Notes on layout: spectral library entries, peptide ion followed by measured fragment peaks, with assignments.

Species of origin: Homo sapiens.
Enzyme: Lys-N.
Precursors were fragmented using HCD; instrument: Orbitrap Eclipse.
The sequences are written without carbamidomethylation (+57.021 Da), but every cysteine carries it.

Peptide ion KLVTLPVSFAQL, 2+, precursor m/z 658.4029
mz:120.06 int:4
mz:120.08 int:100 (imm. F)
mz:129.10 int:29
mz:132.10 int:3 (y1)
mz:136.08 int:6
mz:161.33 int:3
mz:171.11 int:11
mz:197.13 int:5 (int(PV))
mz:199.11 int:9
mz:200.10 int:8 (int(AQ))
mz:207.12 int:4
mz:220.12 int:3
mz:229.03 int:9
mz:235.11 int:4 (int(SF))
mz:242.15 int:15 (y2-H2O)
mz:243.13 int:12 (y2-NH3)
mz:251.15 int:3
mz:260.16 int:5 (y2)
mz:282.15 int:5
mz:300.16 int:4
mz:311.18 int:3
mz:314.17 int:3 (y3-NH3)
mz:318.17 int:11
mz:326.72 int:4 (b6(2+))
mz:341.25 int:5 (b3)
mz:361.70 int:5
mz:396.56 int:3
mz:410.76 int:5 (b8-H2O(2+))
mz:418.04 int:3
mz:431.13 int:8
mz:431.23 int:3 (int(PVSF))
mz:443.23 int:3
mz:524.22 int:3
mz:555.39 int:14 (b5)
mz:630.33 int:4
mz:750.39 int:5
mz:751.51 int:8 (b7)
mz:760.29 int:5
mz:761.42 int:6 (y7)
mz:767.41 int:4
mz:820.53 int:11 (b8-H2O)
mz:838.54 int:13 (b8)
mz:885.46 int:3
mz:985.61 int:8 (b9)
mz:1056.65 int:5 (b10)
Confidence: 99%